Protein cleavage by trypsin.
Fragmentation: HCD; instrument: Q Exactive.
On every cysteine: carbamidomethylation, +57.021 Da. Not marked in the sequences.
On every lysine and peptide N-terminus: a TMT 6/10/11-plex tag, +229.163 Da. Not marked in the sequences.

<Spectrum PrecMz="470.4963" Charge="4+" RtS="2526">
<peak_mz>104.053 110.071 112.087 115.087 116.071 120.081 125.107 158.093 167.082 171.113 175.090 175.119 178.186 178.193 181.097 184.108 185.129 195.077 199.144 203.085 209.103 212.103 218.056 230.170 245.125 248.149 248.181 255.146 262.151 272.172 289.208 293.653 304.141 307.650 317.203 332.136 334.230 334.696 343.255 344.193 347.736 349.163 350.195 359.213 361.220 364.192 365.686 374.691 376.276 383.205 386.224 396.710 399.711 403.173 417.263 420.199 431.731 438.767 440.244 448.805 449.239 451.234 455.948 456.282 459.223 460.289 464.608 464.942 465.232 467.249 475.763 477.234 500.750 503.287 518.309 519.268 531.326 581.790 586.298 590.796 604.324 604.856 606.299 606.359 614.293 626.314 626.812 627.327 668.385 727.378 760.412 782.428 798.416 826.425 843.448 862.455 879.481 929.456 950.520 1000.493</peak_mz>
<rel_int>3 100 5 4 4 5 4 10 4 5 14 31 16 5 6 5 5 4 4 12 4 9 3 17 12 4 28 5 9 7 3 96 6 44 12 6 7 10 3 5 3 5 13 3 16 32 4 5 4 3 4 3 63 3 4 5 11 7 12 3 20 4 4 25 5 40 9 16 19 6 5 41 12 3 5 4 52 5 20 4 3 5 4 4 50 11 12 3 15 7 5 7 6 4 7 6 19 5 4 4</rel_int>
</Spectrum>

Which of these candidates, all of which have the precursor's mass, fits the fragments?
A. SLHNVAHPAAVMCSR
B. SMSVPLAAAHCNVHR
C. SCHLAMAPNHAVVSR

Result: C, SCHLAMAPNHAVVSR.

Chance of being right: 99%
Fragment assignments: y1+ = 175.119, y2+ = 262.151, y3+ = 361.220, y4+ = 460.289, y5+ = 531.326, y6+ = 668.385, y6++ = 334.696, y7+ = 782.428, y8+ = 879.481, y8++ = 440.244, y9+ = 950.520, y9++ = 475.763, b1+ = 317.203, b2+ = 477.234, b3+ = 614.293, b3++ = 307.650, b4+ = 727.378, b4++ = 364.192, b5+ = 798.416, b5++ = 399.711, b6+ = 929.456, b6++ = 465.232, b7+ = 1000.493, b7++ = 500.750, b9++ = 606.299, y1-NH3+ = 158.093, y2-NH3+ = 245.125, y3-NH3+ = 344.193, y7-NH3++ = 383.205, y8-NH3+ = 862.455, y8-NH3++ = 431.731, y9-NH3++ = 467.249, b2-H2O+ = 459.223, a1+ = 289.208, a2+ = 449.239, a3+ = 586.298, int. AV = 171.113, int. AM-CO = 175.090, int. PN-CO = 184.108, int. LA = 185.129, int. VV = 199.144, int. AM = 203.085, int. HA = 209.103, int. PN = 212.103, int. PNH = 349.163, int. APNH = 420.199, int. PNHAV = 519.268, imm M = 104.053, imm H = 110.071, imm R-NH3 = 112.087, intact tag = 230.170